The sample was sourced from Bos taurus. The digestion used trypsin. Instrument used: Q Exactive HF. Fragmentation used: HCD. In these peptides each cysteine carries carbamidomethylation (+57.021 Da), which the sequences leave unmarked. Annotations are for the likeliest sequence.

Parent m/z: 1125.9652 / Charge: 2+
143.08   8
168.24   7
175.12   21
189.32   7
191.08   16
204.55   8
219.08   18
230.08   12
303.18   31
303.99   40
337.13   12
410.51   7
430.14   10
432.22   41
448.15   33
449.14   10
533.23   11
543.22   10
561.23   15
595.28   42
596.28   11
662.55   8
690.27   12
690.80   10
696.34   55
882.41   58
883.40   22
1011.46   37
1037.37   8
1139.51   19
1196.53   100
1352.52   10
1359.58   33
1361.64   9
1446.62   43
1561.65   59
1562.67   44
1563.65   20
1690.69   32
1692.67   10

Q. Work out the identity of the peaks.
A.
* 175.12 = y1
* 303.18 = y2
* 432.22 = y3
* 595.28 = y4
* 696.34 = y5
* 882.41 = y6
* 1011.46 = y7
* 1139.51 = y8
* 1196.53 = y9
* 1359.58 = y10
* 1446.62 = y11
* 1561.65 = y12
* 1690.69 = y13
* 219.08 = b2
* 448.15 = b4
* 561.23 = b5
* 690.27 = b6
* 430.14 = b4-H2O
* 543.22 = b5-H2O
* 1037.37 = b9-H2O
* 191.08 = a2
* 533.23 = a5
* 230.08 = internal ND

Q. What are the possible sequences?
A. SMNDLEDSYGQEWTYEQR (confidence 0.99)

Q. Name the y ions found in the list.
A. y1, y2, y3, y4, y5, y6, y7, y8, y9, y10, y11, y12 and y13.